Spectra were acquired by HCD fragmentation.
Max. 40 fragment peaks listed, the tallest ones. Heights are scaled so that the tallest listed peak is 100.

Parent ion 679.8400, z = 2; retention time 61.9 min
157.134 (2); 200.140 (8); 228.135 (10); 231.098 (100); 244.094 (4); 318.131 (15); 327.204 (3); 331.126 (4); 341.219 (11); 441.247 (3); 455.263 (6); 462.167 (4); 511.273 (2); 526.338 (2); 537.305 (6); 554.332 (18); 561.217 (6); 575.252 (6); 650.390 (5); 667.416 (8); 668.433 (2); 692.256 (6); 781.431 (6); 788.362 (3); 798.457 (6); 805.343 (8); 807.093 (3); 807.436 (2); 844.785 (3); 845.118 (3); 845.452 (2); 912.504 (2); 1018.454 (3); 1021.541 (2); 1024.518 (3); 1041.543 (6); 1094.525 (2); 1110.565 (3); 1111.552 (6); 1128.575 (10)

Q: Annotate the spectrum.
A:
231.10,y2
318.13,y3
561.22,y5
692.26,y6
805.34,y7
1018.45,y9
228.14,b2
341.22,b3
455.26,b4
554.33,b5
667.42,b6
798.46,b7
912.50,b8
1041.54,b9
1128.58,b10
537.31,b5-NH3
650.39,b6-NH3
781.43,b7-NH3
1024.52,b9-NH3
1110.57,b10-H2O
1111.55,b10-NH3
200.14,a2
526.34,a5
244.09,int NE
327.20,int INV
331.13,int NES
462.17,int MNES

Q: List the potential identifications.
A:
  NLINVLMNESPD 90%

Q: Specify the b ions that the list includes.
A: b2, b3, b4, b5, b6, b7, b8, b9 and b10.

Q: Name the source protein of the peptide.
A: Trafficking protein particle complex subunit 11 (TRAPPC11, Q7Z392), residues 537 to 548.

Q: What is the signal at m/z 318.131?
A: Ion y3 is the peak at m/z 318.131: the last 3 residues (SPD), charge 1+.

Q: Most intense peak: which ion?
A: The peak at m/z 231.098 is the ion y2, which here means the last 2 residues (PD), charge 1+.